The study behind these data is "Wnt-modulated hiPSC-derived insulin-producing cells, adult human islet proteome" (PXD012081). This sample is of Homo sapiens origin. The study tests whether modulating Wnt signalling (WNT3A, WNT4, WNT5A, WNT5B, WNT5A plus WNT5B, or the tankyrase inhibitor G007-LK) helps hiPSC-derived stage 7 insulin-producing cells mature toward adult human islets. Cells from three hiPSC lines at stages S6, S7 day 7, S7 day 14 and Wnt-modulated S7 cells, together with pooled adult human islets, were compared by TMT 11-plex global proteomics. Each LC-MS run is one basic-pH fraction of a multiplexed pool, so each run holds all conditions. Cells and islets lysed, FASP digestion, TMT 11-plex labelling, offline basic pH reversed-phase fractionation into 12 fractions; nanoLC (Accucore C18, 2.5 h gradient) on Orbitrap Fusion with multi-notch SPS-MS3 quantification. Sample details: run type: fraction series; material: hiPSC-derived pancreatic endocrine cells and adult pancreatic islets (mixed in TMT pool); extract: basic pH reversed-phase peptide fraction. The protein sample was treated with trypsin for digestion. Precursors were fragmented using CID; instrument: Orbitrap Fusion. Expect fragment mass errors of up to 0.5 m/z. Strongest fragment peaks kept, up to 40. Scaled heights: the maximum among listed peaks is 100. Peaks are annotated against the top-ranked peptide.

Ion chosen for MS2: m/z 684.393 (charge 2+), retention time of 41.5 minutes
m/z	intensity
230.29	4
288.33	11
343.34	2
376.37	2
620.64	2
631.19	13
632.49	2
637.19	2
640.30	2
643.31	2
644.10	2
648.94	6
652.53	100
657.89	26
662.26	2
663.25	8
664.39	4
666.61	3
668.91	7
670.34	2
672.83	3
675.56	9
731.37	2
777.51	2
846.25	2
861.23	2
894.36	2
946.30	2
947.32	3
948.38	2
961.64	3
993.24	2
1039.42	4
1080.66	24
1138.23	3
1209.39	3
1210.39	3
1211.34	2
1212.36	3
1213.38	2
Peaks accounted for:
376.37	y1
675.56	precursor-H2O 2+
Candidates:
* [TMT6plex]-LM[Oxidation]TIC[Carbamidomethyl]QK[TMT6plex]	90%
Modified residues: a TMT 6/10/11-plex tag on the N-terminus, oxidation on M2, carbamidomethylation on C5 and a TMT 6/10/11-plex tag on K7
Chemical formula: C53[13C]8H108N12[15N]2O16S2
Calculated monoisotopic mass: 1366.7718 Da
Matched intensity: 4%
Backbone bonds with an ion: 1 of 6
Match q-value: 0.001
Source protein: Pre-mRNA-splicing factor 18 (PRPF18, Q99633)
Protein positions: 321-327
Precursor neutral mass: 1366.771 Da